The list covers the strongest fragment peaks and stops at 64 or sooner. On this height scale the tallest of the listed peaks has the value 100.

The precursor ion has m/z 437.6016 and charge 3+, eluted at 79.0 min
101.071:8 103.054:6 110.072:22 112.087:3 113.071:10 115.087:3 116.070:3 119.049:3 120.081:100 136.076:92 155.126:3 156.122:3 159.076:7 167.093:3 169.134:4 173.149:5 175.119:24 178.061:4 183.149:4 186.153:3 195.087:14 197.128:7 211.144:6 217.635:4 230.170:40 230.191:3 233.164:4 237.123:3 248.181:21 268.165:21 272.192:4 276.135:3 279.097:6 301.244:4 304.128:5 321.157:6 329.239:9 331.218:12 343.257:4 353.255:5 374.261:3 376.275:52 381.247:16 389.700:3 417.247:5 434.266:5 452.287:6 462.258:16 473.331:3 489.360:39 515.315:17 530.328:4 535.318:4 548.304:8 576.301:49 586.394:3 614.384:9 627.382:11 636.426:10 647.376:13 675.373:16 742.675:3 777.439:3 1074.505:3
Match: [TMT6plex]-TMNVFLK[TMT6plex]
Probability correct: 0.98
Molecular formula: C55[13C]8H105N11[15N]2O14S
Monoisotopic mass: 1309.7834 Da
Error: -0.3 ppm
Bonds covered: 6 of 6
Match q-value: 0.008
Source protein: Complement C3 (C3, A0A8C0NYP3)
Location: 840-846
Precursor neutral mass: 1309.783 Da
Residues the ladder does not order: none
Assignments:
120.08: imm F
376.28: y1
576.30: b3
230.17: tag ion
489.36: y2
462.26: b2
675.37: b4
647.38: a4
331.22: b1
636.43: y3
548.30: a3
434.27: a2

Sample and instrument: This one is from Canis lupus familiaris. Experimental condition: material: cerebrospinal fluid; multiplexed groups: intervertebral disc herniation and healthy control, with pooled internal standard. Digest: trypsin. Instrument: Q Exactive Plus.